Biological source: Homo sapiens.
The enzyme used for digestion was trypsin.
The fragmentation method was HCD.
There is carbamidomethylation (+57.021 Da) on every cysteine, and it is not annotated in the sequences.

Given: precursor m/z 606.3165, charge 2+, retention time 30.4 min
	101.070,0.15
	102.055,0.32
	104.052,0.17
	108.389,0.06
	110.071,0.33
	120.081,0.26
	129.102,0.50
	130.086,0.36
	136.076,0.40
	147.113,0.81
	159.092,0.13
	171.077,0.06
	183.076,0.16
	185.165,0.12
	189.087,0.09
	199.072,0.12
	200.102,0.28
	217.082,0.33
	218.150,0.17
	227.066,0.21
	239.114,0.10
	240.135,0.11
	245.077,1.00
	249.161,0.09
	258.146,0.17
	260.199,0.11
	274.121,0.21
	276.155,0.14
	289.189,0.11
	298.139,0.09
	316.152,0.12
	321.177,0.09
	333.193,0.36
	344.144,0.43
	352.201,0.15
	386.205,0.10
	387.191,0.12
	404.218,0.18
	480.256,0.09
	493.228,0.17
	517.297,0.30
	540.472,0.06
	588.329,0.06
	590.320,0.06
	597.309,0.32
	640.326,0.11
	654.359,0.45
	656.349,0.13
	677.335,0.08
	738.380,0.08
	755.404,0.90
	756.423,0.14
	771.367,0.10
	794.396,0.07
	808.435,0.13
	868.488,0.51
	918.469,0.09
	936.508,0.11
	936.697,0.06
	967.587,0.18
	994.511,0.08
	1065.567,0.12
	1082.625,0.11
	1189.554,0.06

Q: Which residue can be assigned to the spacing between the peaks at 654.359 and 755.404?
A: A gap of 101.045 fits threonine (T), residue mass 101.048.

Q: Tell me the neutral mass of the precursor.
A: 1210.618 Da, calculated as (m/z − 1.00728) × 2.

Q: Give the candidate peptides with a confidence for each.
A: EDVITHLQEK
Certainty: 99%

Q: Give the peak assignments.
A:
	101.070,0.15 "imm Q"
	102.055,0.32 "a1"
	104.052,0.17 "unassigned"
	108.389,0.06 "unassigned"
	110.071,0.33 "imm H"
	120.081,0.26 "unassigned"
	129.102,0.50 "y1-H2O"
	130.086,0.36 "y1-NH3"
	136.076,0.40 "unassigned"
	147.113,0.81 "y1"
	159.092,0.13 "unassigned"
	171.077,0.06 "unassigned"
	183.076,0.16 "unassigned"
	185.165,0.12 "unassigned"
	189.087,0.09 "unassigned"
	199.072,0.12 "unassigned"
	200.102,0.28 "unassigned"
	217.082,0.33 "a2"
	218.150,0.17 "unassigned"
	227.066,0.21 "b2-H2O"
	239.114,0.10 "internal TH"
	240.135,0.11 "unassigned"
	245.077,1.00 "b2"
	249.161,0.09 "unassigned"
	258.146,0.17 "y2-H2O"
	260.199,0.11 "unassigned"
	274.121,0.21 "unassigned"
	276.155,0.14 "y2"
	289.189,0.11 "unassigned"
	298.139,0.09 "unassigned"
	316.152,0.12 "a3"
	321.177,0.09 "unassigned"
	333.193,0.36 "unassigned"
	344.144,0.43 "b3"
	352.201,0.15 "internal ITH"
	386.205,0.10 "y3-H2O"
	387.191,0.12 "y3-NH3"
	404.218,0.18 "y3"
	480.256,0.09 "internal THLQ"
	493.228,0.17 "unassigned"
	517.297,0.30 "y4"
	540.472,0.06 "unassigned"
	588.329,0.06 "unassigned"
	590.320,0.06 "unassigned"
	597.309,0.32 "precursor-H2O++"
	640.326,0.11 "unassigned"
	654.359,0.45 "y5"
	656.349,0.13 "unassigned"
	677.335,0.08 "unassigned"
	738.380,0.08 "y6-NH3"
	755.404,0.90 "y6"
	756.423,0.14 "unassigned"
	771.367,0.10 "unassigned"
	794.396,0.07 "unassigned"
	808.435,0.13 "unassigned"
	868.488,0.51 "y7"
	918.469,0.09 "b8-H2O"
	936.508,0.11 "unassigned"
	936.697,0.06 "unassigned"
	967.587,0.18 "unassigned"
	994.511,0.08 "unassigned"
	1065.567,0.12 "y9-NH3"
	1082.625,0.11 "unassigned"
	1189.554,0.06 "unassigned"